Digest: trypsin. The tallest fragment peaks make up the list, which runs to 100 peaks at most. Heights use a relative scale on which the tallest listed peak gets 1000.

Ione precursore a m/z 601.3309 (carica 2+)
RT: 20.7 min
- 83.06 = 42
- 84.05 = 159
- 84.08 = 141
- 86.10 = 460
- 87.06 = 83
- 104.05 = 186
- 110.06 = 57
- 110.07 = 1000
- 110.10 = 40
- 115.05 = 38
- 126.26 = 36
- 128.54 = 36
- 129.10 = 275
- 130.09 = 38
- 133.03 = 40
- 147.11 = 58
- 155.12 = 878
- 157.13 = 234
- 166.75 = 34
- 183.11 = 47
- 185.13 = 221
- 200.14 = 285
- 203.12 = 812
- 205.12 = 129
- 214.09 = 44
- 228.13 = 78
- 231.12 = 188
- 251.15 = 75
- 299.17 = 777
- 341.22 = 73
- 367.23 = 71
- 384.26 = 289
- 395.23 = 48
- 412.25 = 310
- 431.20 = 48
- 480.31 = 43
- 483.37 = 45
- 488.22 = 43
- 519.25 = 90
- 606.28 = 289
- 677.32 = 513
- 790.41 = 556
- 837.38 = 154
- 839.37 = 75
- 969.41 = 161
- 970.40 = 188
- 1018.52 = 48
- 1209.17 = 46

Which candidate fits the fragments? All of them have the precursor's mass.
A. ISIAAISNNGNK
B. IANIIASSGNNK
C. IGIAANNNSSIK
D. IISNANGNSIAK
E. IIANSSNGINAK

IANIIASSGNNK, choice B. How many b and y ions does each candidate match? 1 for A, 8 for B, 1 for C, 1 for D and 3 for E.

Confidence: 99%
What each peak is: 84.08 = imm. K-NH3 | 86.10 = imm. L/I | 87.06 = imm. N | 129.10 = y1-H2O | 130.09 = y1-NH3 | 147.11 = y1 | 157.13 = a2 | 185.13 = b2 | 299.17 = b3 | 341.22 = NII internal | 384.26 = a4 | 395.23 = b4-NH3 | 412.25 = b4 | 519.25 = y5 | 606.28 = y6 | 677.32 = y7 | 790.41 = y8